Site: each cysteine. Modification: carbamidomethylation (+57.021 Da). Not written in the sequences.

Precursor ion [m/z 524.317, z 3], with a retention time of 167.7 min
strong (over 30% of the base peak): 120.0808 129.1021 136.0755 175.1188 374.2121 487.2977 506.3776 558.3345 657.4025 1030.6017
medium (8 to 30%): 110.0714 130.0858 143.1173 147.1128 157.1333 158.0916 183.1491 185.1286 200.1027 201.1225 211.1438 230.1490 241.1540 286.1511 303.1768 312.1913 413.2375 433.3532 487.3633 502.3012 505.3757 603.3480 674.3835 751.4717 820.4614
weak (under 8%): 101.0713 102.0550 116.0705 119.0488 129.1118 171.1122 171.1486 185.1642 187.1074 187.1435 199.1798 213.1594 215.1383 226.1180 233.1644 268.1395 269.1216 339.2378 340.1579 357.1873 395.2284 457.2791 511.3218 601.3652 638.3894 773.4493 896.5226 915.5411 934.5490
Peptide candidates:
1) [Acetyl]-IVGTKPLYVALAQR	99%
Modifications: acetylation on the N-terminus
Elemental formula: C73H123N19O19
Matched intensity: 63%
Source protein: Polyadenylate-binding protein 1-like (PABPC1L, Q4VXU2)
Species: Homo sapiens
Observed mass: 1569.929 Da
Stretches of unproven order: I1-G3
Fragment matches: {"y5+": 558.33, "y3+": 374.21, "imm(Y)": 136.08, "y4+": 487.30, "y1+": 175.12, "y9+": 1030.60, "y6+": 657.40, "y7+": 820.46, "int(AL-CO)": 157.13, "int(PL)": 211.14, "int(PL-CO)": 183.15, "b3+": 312.19, "int(KPLY)": 502.30, "y2+": 303.18, "y2-NH3+": 286.15, "b7+": 751.47, "int(TK)": 230.15, "b4+": 413.24, "y1-NH3+": 158.09, "int(AL)": 185.13, "int(AQ)": 200.10, "int(VA-CO)": 143.12, "y3-NH3+": 357.19, "int(VA)": 171.11, "int(KPL)": 339.24, "b4-H2O+": 395.23, "imm(Q)": 101.07, "b6+": 638.39, "b8-H2O+": 896.52, "imm(R)": 129.11}

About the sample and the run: The material is from Homo sapiens. Conditions of this sample: strain: HUVEC (primary human umbilical vein endothelial cells); material: endothelial cells; treatment: interleukin 1-beta; extract: nuclear protein fraction; method: label-free DDA, Q Exactive. The proteins had been digested by trypsin. Fragmentation mode: HCD.